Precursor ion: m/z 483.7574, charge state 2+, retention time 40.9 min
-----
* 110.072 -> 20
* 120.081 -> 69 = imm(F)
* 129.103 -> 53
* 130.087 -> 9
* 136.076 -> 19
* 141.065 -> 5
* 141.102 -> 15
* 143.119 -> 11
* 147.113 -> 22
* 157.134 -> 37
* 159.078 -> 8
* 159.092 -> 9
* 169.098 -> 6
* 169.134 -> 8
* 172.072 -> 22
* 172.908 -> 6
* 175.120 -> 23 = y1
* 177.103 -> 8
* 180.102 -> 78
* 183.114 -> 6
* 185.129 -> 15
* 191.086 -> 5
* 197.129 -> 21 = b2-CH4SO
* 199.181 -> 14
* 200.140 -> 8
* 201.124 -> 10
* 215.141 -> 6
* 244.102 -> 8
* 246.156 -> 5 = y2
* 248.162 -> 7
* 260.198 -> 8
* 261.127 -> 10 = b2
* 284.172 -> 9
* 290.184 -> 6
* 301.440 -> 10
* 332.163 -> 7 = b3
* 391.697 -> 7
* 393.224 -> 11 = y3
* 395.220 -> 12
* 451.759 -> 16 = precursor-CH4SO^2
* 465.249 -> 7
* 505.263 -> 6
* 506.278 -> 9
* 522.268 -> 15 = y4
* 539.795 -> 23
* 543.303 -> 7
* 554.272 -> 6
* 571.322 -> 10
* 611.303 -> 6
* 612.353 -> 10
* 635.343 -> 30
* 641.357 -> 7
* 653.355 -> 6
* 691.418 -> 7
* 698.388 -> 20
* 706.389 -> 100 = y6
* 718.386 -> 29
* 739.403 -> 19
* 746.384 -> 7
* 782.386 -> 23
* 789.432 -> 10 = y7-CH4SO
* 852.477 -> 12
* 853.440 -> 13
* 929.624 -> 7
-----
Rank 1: LM[+15.9949]ALEFAR [99%]
Backbone bonds with an ion: 6 of 7
Protein: Epidermal retinol dehydrogenase 2 (sdr16c5b, Q7SZ49)
Order not fixed by the main ion series: L1-M2

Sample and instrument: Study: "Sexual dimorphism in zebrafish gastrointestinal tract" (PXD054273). The sample under study is from Danio rerio. Protease for the digest: trypsin. Precursors were fragmented using HCD; instrument: Q Exactive HF.